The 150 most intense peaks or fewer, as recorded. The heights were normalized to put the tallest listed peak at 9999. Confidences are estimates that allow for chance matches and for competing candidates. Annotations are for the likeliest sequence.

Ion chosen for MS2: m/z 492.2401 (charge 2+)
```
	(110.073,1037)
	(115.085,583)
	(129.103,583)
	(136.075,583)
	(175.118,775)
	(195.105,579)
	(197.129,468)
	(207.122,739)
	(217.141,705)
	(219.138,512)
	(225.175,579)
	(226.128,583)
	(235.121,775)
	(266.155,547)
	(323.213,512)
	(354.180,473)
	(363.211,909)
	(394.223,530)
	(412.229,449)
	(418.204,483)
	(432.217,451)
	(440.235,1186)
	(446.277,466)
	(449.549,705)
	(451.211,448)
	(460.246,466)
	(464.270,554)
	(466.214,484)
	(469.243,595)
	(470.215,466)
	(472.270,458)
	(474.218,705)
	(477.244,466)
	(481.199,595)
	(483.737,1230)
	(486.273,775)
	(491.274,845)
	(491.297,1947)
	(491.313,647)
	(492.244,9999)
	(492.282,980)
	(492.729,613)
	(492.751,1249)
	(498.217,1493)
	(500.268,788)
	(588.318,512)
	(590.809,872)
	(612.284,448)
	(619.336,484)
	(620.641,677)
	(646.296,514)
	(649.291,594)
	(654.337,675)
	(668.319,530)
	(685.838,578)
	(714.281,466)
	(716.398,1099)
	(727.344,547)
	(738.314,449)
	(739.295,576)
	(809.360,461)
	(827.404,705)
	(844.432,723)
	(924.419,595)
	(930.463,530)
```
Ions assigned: y1 (175.12), y3 (498.22), y5 (714.28), b4 (486.27), b5 (646.30), b6 (809.36), b4-NH3 (469.24), b4-NH3^2+ (235.12), imm(Y) (136.08)
Top candidate: RITDC[+57.0215]YR
Estimated confidence: moderate

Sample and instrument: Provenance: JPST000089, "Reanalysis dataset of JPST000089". The sample originates from Homo sapiens. Experimental condition: strain: TIG-120; material: dermal fibroblast cells. The proteins had been digested by trypsin. Mass spectrometer used: TripleTOF 5600.